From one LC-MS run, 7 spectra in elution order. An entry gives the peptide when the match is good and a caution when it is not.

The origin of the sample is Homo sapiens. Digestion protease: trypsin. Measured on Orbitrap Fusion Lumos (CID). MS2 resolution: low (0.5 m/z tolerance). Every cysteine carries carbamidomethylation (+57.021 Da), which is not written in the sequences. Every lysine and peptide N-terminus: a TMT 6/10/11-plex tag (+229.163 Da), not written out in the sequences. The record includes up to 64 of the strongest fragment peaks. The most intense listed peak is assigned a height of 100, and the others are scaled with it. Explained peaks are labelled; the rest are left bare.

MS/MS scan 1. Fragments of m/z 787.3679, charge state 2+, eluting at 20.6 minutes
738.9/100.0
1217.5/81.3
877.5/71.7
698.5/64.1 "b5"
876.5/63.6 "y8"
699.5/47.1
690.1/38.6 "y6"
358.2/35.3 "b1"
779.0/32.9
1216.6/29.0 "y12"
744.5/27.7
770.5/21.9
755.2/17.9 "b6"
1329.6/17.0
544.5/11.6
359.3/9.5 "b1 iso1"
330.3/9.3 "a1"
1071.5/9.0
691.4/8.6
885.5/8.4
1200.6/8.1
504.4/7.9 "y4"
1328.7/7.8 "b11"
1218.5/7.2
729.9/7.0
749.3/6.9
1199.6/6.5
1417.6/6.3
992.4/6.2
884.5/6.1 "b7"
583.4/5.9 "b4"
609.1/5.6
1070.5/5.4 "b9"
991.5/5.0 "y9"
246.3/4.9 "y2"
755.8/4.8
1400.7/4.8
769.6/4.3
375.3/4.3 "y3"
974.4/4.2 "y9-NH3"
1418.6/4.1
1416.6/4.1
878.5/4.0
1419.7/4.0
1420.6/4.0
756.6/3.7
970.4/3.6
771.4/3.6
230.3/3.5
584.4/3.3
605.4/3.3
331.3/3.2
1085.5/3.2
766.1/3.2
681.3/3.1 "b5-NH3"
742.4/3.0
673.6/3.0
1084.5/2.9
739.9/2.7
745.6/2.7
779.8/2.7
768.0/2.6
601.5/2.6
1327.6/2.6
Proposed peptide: QPGAN[Deamidated]GEGEEEAR
Est. probability: 0.99
Theoretical neutral mass: 1572.7219 Da
Share of listed intensity explained: 36%
Cleavages seen: 8 of 12

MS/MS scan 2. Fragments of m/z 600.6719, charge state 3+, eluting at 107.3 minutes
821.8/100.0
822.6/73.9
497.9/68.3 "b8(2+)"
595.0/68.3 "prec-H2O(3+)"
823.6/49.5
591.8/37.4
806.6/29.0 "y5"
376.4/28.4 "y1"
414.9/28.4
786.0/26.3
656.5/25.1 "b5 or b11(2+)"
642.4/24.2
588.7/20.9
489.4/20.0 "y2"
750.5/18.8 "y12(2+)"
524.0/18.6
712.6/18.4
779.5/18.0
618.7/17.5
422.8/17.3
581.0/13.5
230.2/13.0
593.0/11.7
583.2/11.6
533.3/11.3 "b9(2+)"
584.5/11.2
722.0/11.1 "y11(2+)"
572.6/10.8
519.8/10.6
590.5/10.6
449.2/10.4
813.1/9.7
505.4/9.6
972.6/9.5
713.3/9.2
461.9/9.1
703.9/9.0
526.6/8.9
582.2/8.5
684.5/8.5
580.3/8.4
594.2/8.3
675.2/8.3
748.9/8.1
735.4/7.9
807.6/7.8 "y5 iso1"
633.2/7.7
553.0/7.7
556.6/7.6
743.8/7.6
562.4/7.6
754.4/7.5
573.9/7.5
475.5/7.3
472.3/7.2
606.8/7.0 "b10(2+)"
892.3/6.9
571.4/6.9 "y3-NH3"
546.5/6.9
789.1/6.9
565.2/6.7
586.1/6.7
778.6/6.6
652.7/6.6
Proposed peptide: AGALNSNDAFVLK + a sodium ion in place of a proton (+21.982 Da) (site open)
Est. probability: 0.90

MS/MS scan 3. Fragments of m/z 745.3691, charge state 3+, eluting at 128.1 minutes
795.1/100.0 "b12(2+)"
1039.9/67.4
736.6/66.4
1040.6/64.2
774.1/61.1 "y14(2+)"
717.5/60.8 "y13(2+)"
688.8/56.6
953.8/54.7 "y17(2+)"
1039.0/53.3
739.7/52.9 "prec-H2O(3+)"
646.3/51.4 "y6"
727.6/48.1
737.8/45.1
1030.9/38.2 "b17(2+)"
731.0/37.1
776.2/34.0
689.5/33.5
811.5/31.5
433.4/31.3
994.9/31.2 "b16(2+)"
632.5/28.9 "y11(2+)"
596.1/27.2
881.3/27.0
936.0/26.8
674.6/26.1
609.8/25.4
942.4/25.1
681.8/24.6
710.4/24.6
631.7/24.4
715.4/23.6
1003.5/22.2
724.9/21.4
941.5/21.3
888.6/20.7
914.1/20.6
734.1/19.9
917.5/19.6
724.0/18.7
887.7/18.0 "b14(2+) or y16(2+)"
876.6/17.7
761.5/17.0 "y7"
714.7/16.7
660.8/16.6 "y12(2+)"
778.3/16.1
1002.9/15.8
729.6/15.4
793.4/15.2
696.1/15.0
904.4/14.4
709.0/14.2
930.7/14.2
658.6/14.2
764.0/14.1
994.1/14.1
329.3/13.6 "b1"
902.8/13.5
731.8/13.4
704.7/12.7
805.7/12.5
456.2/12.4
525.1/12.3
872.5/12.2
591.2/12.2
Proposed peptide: VMVELLGSYTEDNASQAR + a sodium ion in place of a proton (+21.982 Da) (site open)
Est. probability: 0.75
Other candidates: other - 0.25

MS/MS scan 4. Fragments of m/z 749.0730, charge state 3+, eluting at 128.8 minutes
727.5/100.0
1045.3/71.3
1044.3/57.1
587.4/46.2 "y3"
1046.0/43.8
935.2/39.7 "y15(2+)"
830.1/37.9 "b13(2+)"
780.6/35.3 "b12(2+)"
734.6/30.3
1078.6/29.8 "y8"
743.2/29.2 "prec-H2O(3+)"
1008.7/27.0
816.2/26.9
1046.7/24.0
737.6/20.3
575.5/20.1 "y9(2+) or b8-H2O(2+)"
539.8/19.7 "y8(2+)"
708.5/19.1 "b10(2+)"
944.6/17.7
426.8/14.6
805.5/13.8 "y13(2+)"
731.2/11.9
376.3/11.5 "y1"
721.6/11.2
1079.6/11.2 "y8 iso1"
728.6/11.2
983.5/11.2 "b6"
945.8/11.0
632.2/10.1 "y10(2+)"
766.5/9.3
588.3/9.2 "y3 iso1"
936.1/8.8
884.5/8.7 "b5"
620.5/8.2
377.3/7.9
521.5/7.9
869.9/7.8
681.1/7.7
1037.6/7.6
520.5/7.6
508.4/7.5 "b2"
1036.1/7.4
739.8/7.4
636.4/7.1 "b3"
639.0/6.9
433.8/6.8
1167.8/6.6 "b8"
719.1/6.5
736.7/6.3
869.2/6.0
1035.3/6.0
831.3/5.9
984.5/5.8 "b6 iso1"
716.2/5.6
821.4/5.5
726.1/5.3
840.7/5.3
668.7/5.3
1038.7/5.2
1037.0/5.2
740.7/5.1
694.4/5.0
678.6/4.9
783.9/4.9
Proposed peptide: FMQTFVLAPEGSVPNK with a sodium ion in place of a proton (+21.982 Da); the site is not settled
Est. probability: 0.90

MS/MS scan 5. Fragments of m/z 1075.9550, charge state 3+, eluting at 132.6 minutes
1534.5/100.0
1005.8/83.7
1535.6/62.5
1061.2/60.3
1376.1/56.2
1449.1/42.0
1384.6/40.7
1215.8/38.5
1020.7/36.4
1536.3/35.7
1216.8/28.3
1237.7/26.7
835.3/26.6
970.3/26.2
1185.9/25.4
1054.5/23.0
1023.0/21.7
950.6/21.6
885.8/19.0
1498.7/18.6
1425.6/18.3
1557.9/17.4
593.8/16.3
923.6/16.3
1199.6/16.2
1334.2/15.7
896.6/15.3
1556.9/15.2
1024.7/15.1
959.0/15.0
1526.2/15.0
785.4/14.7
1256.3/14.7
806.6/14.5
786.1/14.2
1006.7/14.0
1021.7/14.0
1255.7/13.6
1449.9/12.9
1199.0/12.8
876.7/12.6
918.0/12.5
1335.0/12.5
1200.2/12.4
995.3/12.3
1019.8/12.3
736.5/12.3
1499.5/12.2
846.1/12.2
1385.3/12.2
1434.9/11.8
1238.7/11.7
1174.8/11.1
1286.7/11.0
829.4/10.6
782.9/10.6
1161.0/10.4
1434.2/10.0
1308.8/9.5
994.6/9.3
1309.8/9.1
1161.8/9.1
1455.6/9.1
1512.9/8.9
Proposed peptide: unknown

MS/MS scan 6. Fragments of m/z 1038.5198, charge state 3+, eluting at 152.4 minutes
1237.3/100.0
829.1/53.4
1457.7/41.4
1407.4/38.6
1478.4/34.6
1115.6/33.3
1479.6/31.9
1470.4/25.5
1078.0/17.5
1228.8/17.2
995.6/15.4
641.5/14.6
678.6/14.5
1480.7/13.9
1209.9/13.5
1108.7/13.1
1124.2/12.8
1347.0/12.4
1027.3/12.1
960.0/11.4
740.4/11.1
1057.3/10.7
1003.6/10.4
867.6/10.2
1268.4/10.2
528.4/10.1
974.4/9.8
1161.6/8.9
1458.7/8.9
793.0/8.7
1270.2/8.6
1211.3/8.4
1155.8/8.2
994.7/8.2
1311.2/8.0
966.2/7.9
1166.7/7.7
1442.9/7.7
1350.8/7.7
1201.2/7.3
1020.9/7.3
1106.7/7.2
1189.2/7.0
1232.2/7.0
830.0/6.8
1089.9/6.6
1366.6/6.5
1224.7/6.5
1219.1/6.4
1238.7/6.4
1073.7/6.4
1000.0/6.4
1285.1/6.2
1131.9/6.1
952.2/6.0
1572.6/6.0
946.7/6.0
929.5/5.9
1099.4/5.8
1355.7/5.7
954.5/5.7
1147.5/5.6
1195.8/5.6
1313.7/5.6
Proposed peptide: unknown

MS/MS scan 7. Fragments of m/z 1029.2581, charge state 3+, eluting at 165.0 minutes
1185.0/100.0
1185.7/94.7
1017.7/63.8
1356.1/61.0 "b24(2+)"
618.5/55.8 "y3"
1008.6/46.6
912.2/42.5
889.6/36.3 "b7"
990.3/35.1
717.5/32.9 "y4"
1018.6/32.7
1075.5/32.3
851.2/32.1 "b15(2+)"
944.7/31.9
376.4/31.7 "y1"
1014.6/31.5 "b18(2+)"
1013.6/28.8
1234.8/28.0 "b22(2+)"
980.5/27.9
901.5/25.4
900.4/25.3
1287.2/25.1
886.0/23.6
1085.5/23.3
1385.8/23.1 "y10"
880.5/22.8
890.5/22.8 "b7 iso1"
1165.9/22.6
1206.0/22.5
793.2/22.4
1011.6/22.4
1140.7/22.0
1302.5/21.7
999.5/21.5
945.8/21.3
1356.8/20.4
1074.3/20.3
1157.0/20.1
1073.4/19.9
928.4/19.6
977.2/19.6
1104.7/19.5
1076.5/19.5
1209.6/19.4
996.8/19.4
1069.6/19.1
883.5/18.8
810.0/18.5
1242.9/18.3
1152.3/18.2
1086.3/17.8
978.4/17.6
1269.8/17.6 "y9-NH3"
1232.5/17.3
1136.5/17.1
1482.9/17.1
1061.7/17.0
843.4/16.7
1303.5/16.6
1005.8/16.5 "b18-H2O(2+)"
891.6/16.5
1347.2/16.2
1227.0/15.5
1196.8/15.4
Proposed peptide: TSVDSAVAINDLSVVVDLLN[Deamidated]IVNQK
Est. probability: 0.40
Other candidates: TSVDSAVAINDLSVVVDLLNIVNQK as its M+1 isotope - 0.40; other - 0.20
The 1 Da shift has two readings: isotope or deamidation.